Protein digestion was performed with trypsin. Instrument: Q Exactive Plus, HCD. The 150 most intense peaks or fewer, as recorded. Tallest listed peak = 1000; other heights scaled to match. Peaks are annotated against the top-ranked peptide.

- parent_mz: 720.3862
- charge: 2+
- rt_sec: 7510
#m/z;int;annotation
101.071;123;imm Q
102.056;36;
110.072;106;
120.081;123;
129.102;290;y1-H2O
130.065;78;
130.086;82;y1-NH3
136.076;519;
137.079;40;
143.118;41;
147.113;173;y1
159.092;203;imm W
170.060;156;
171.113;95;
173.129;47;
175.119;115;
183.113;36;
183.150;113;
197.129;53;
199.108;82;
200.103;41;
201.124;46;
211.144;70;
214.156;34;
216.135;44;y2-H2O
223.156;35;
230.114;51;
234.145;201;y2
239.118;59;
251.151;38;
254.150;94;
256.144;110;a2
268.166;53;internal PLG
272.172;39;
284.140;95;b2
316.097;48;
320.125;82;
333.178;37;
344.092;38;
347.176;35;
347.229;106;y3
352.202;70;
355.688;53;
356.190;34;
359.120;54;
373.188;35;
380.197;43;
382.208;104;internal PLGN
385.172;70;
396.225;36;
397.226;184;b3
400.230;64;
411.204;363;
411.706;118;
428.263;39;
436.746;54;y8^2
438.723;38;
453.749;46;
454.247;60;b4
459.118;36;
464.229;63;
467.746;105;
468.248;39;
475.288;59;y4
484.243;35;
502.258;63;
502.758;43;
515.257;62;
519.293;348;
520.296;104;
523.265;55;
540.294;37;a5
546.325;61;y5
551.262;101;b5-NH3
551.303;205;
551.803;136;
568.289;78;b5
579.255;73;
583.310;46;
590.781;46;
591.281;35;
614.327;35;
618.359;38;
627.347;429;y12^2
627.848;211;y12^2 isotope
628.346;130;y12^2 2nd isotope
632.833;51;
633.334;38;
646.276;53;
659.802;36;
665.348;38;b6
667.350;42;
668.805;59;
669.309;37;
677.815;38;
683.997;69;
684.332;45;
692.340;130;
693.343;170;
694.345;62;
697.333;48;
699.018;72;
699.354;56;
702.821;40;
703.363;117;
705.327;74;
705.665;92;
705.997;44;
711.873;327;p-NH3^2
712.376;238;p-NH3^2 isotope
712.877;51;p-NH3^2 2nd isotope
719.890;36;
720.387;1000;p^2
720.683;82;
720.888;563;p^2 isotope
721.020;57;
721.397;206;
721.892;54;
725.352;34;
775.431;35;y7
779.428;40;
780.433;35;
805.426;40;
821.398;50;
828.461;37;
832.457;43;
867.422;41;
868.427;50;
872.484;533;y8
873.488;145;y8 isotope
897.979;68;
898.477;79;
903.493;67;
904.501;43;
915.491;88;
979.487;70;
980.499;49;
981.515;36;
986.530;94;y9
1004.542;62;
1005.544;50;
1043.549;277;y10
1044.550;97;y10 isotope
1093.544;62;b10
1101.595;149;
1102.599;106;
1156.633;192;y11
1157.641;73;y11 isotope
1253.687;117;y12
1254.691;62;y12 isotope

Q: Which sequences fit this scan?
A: WPLGNPTQAQLSK
Certainty: 99%

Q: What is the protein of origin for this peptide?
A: von Willebrand factor A domain-containing protein 8 (c12.2, M9PHH0), residues 730 to 742.